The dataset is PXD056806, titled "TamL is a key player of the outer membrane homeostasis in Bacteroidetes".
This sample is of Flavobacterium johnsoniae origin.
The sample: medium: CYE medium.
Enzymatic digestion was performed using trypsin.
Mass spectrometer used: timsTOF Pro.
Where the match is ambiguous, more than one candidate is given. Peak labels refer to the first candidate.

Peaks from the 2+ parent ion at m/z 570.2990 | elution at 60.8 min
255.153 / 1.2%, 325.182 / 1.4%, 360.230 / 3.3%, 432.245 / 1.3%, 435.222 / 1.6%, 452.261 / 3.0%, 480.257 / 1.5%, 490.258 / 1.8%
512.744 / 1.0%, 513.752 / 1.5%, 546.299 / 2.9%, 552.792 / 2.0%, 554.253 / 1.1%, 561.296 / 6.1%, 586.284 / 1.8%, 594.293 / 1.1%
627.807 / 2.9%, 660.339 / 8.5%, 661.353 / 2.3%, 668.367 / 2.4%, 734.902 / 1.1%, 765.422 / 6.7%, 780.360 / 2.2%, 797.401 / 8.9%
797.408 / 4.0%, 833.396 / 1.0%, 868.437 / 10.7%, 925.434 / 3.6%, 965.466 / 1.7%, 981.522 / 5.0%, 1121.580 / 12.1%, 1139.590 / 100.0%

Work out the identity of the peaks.
m/z 360.230: y3 +GKR
m/z 546.299: y5 +AD
m/z 660.339: y6 +N
m/z 797.401: y7 +H
m/z 868.437: y8 +A
m/z 981.522: y9 +I
m/z 480.257: b5
m/z 594.293: b6 +N
m/z 780.360: b8 +AD
m/z 965.466: b10 +GK
m/z 325.182: b4-H2O
m/z 452.261: a5
m/z 561.296: precursor-H2O++
m/z 1139.590: precursor

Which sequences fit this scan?
  GTIAHNADGKR, probability 0.99

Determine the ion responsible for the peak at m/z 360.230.
m/z 360.230 is assigned as y3, that is, the last 3 residues (GKR), charge 1+.

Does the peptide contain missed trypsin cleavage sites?
1, after K10.

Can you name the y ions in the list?
y3, y5, y6, y7, y8 and y9.

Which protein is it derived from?
DUF1573 domain-containing protein (BKM63_09605, A0A1J7CJZ2), residues 49 to 59; it is shared, with other genes numbering 1.